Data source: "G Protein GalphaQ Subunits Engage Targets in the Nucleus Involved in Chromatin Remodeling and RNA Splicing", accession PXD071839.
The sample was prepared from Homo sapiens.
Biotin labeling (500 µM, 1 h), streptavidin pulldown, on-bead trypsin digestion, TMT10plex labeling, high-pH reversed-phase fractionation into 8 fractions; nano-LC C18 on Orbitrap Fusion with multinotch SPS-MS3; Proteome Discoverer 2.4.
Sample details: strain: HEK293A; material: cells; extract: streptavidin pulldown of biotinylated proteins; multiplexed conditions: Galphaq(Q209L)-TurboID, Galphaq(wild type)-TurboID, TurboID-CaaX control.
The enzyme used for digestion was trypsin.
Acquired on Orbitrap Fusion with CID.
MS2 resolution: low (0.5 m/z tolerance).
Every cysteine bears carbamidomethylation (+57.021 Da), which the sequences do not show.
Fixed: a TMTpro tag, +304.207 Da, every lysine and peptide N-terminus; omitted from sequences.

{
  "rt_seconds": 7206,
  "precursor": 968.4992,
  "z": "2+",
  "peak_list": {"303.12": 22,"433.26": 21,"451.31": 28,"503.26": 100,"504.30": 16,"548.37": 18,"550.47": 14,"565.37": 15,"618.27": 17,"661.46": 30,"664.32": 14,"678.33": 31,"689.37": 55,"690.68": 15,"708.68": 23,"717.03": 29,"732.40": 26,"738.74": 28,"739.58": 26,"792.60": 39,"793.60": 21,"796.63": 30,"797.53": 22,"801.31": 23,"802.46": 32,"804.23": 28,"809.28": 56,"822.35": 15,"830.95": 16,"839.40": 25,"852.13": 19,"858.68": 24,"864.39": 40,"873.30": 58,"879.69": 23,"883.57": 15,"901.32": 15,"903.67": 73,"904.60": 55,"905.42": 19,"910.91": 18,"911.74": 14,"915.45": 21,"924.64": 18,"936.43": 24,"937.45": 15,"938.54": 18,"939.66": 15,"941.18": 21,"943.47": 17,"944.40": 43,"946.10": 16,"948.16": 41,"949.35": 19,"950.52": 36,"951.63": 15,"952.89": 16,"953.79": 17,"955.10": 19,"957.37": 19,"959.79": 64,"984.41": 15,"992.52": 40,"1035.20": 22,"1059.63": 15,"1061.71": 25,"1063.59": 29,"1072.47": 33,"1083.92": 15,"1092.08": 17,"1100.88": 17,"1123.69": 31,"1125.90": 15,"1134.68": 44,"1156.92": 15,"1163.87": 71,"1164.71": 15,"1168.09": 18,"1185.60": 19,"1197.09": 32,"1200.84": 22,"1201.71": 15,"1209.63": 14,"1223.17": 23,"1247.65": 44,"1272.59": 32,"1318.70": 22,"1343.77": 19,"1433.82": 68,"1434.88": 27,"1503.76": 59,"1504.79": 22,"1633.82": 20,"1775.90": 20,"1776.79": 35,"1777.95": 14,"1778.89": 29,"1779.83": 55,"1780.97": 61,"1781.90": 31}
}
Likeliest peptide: QCASLQAAIADAEQR
Est. probability: 0.99
Mods: only the fixed ones
Source protein: Keratin, type II cytoskeletal 6C (KRT6C, P48668)
Protein's organism: Homo sapiens
Peak assignments:
- y2, 303.12
- b1, 433.26
- y4, 503.26
- y4+i, 504.30
- a2, 565.37
- y5, 618.27
- b3, 664.32
- y6, 689.37
- y7, 802.46
- b5, 864.39
- y8, 873.30
- y9, 944.40
- prec-18^2, 959.79
- b6, 992.52
- b7, 1063.59
- y10, 1072.47
- b8, 1134.68
- y11, 1185.60
- b9, 1247.65
- y12, 1272.59
- b10, 1318.70
- y13, 1343.77
- b11, 1433.82
- b11+i, 1434.88
- y14, 1503.76
- b13, 1633.82